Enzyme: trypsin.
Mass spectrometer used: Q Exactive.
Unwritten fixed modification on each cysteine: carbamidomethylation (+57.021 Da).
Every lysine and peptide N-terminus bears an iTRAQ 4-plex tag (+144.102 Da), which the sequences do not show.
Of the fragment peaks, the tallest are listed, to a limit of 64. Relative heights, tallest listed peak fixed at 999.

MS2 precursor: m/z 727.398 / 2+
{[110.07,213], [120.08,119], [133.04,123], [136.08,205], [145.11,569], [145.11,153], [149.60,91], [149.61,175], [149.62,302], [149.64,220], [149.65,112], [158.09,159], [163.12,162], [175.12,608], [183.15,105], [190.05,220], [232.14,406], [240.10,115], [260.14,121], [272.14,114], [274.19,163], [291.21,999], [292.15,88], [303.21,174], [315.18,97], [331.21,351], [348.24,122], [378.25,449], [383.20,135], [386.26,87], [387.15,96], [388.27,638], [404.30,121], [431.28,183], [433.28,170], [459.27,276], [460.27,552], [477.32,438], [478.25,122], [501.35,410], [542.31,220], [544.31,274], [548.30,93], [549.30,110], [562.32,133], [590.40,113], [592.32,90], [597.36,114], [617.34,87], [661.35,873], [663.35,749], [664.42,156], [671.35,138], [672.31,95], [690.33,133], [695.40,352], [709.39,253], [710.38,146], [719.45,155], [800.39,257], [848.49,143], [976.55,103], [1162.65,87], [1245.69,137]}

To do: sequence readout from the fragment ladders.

A neutral mass of 1452.781 Da follows from the precursor at m/z 727.398 with charge 2+.

y-ion ladder, read starting at the C-terminus, from H2O plus a proton (19.018):
y1 291.21: +272.19 = K(+144.10)
y2 378.25: +87.04 = S
y3 477.32: +99.07 = V
y4 590.40: +113.08 = L/I
y5 719.45: +129.05 = E
y6 848.49: +129.04 = E
y7 976.55: +128.06 = Q
y9 1162.65: +186.10 = perhaps S + V (order unknown)
From the last y ion to the whole peptide (MH+): 291.14 = M(+15.99) with the terminal +144.10

b ions: N-terminus first, starting mass one proton (1.007):
b1 292.15: +291.14 = M(+15.99) with the terminal +144.10
b3 478.25: +186.10 = perhaps S + V (order unknown)

So far the sequence reads M[Oxidation](186.10 Da)QEELVSK, with masses in place of the unread parts. L stands for leucine or isoleucine, which have the same mass.

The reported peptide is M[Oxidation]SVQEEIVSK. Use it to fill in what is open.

The gap of 186.10 is SV, calculated 186.100.
Total: 1452.774 Da calculated, 1452.781 Da from the precursor.

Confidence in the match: 90%
Interpreted peaks: y1-NH3+ = 274.19 | y1+ = 291.21 | b1+ = 292.15 | b2-CH4SO+ = 315.18 | y2+ = 378.25 | y3+ = 477.32 | b3+ = 478.25 | b4-CH4SO+ = 542.31 | y4+ = 590.40 | b5-CH4SO+ = 671.35 | prec-CH4SO++ = 695.40 | y5+ = 719.45 | b6-CH4SO+ = 800.39 | y6+ = 848.49 | y7+ = 976.55 | y9+ = 1162.65